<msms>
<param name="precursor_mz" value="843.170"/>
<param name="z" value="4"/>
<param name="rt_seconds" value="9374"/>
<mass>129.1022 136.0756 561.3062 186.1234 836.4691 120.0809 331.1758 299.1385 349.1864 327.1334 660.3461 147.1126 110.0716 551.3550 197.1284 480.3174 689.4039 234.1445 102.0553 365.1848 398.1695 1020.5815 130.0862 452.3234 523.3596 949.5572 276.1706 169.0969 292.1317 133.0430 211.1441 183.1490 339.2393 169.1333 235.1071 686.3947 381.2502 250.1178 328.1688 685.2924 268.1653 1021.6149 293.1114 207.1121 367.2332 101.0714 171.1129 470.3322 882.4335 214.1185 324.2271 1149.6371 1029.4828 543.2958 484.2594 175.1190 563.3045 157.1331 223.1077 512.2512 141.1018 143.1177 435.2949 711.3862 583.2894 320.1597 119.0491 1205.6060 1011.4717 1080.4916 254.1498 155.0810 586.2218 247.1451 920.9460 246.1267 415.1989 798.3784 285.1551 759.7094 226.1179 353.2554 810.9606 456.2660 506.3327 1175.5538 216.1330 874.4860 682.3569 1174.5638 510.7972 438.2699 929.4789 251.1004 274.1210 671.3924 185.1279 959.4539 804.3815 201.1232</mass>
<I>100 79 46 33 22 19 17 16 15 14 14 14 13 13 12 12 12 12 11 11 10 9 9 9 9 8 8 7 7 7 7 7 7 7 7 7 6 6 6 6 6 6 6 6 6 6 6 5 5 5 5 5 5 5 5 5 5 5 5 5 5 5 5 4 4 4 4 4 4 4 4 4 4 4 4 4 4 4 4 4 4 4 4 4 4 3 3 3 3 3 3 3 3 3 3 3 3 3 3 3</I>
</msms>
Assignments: 147.1126 y1 | 234.1445 y2 | 365.1848 y3 | 561.3062 y5 | 689.4039 y6 | 836.4691 y7 | 949.5572 y8 | 1020.5815 y9 | 510.7972 y9^2 | 1149.6371 y10 | 1205.6060 y21^2 | 186.1234 b2 | 349.1864 b3 | 512.2512 b4 | 583.2894 b5 | 682.3569 b6 | 959.4539 b8 | 920.9460 b16^2 | 129.1022 y1-18 | 130.0862 y1-17 | 216.1330 y2-18 | 543.2958 y5-18 | 671.3924 y6-18 | 169.0969 b2-17 | 331.1758 b3-18 | 143.1177 internal-AV-28 | 157.1331 internal-AI-28 | 169.1333 internal-PV-28 | 171.1129 internal-AV | 183.1490 internal-PL-28 | 185.1279 internal-AI | 197.1284 internal-PV | 207.1121 internal-YA-28 | 211.1441 internal-PL | 214.1185 internal-VN | 223.1077 internal-SY-28 | 235.1071 internal-YA | 251.1004 internal-SY | 276.1706 internal-FK | 285.1551 internal-AVN | 293.1114 internal-YE | 299.1385 internal-YY-28 | 327.1334 internal-YY | 328.1688 internal-PVM | 398.1695 internal-YYA | 415.1989 internal-PVMS | 456.2660 internal-KPVM | 102.0553 Imm-E | 120.0809 Imm-F | 136.0756 Imm-Y
Sequence: GKYYAVNYPLRDGIDDESYEAIFKPVMSK as its M+1 isotope - high
Calculated monoisotopic mass: 3367.6435 Da | Matched intensity: 69% | Bond coverage: 16 of 28 | Taxon: Homo sapiens | Observed mass: 3368.651 Da (M+1 peak)

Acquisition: The sample is from Homo sapiens. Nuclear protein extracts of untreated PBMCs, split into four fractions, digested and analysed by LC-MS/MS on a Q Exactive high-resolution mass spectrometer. Experimental condition: material: peripheral blood mononuclear cells; treatment: untreated control; extract: nuclear proteins; method: Q Exactive LC-MS/MS. Digestion: trypsin. Method used for fragmentation: HCD.